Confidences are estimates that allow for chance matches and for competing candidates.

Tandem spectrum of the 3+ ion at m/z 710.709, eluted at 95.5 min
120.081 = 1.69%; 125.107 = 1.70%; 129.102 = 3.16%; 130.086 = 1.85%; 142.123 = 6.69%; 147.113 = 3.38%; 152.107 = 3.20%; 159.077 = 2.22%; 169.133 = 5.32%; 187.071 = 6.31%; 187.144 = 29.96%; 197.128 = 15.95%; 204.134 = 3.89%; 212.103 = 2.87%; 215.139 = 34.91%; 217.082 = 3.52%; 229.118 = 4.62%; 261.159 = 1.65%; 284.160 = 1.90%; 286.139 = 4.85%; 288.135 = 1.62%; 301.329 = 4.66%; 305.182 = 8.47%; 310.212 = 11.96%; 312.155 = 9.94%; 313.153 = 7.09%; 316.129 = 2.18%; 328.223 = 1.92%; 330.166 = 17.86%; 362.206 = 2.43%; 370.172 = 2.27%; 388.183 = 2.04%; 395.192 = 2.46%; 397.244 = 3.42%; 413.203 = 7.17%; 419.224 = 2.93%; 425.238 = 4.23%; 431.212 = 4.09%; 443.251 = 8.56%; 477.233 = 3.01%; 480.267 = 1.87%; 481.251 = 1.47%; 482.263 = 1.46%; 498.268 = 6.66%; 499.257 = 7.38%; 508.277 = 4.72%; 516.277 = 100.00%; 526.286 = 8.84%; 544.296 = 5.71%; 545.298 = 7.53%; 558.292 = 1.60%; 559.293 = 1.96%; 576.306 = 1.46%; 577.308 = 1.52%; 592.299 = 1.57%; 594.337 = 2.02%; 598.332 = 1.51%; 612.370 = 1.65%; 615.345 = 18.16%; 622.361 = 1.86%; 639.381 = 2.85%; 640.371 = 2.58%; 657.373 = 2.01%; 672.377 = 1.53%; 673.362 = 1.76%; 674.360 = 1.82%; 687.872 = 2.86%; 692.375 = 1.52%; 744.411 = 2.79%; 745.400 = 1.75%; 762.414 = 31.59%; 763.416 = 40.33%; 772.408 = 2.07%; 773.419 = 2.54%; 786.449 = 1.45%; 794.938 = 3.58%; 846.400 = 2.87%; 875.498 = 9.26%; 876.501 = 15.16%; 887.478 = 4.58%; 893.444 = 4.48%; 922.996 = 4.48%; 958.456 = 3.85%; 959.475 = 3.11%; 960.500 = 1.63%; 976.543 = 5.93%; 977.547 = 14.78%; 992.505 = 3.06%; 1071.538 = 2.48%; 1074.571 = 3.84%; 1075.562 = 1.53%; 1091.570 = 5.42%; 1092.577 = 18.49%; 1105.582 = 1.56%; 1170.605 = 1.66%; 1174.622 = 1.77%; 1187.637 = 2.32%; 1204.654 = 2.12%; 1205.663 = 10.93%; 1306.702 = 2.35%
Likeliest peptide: GEVAGQTLSLMEQLRGEALK 0.90
Share of listed intensity explained: 8%
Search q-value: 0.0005
Taxon: Mus musculus
Measured neutral mass: 2129.105 Da
Assignments: 443.251: y(4)-NH3, 187.071: b(2), 286.139: b(3), 887.478: y(16)++, 922.996: y(17)++, 794.938: y(14)++, 147.113: y(1), 129.102: y(1)-H2O, 992.505: b(19)++, 687.872: y(12)++, 744.411: y(13)++, 159.077: a(2), 130.086: y(1)-NH3, 1174.622: y(10)
Likely also present: LTLDTIFVPNTGK [z=2] - 204.134: y(2), 215.139: b(2), 305.182: y(3), 328.223: b(3), 419.224: y(4), 516.277: y(5), 544.296: b(5), 615.345: y(6), 762.414: y(7), 875.498: y(8), 976.543: y(9), 1091.570: y(10), 1204.654: y(11)

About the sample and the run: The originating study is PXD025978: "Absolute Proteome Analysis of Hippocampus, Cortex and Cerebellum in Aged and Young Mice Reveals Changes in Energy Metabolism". Sample from Mus musculus. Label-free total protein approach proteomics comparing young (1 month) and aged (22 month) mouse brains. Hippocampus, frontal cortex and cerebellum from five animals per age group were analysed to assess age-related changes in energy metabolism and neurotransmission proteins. Sample conditions: strain: C57BL/10J; extract: SDS lysate, MED FASP LysC and trypsin digest. Enzyme used for proteolysis: trypsin. Fragmentation: HCD; instrument: Q Exactive HF.